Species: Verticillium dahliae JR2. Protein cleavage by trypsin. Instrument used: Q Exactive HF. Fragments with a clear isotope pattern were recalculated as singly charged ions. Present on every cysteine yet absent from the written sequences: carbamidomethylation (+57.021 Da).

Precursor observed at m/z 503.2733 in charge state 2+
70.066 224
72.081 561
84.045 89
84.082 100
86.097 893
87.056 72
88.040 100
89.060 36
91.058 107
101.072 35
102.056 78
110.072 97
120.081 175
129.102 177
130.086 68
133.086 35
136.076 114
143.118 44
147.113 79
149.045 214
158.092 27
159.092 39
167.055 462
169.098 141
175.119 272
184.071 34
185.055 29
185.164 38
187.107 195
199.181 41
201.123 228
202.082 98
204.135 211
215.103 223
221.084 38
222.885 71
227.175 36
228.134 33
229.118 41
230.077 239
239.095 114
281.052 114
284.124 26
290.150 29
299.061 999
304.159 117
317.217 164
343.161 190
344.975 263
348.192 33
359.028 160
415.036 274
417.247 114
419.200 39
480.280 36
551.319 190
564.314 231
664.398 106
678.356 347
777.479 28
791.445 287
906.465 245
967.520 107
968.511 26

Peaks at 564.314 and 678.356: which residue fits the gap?
The spacing of 114.042 matches asparagine (N), whose residue mass is 114.043.

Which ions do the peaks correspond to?
y1 +R 175.12 | y2 +E 304.16 | y3 +I 417.25 | y4 +F 564.31 | y5 +N 678.36 | y6 +L 791.45 | y7 +D 906.47 | b2 +VD 215.10 | y1-NH3 158.09 | a2 187.11 | int DLN 343.16 | imm V 72.08 | imm E-H2O 84.05 | imm L/I 86.10 | imm N 87.06 | imm D 88.04 | imm E 102.06 | imm F 120.08

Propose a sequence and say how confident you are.
VDLNFIER (near certain)

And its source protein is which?
Phenylalanine--tRNA ligase alpha subunit (BJF96_g2059, A0A2J8DX05), residues 498 to 505 (other genes whose proteins hold it: 1).

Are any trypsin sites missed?
Zero.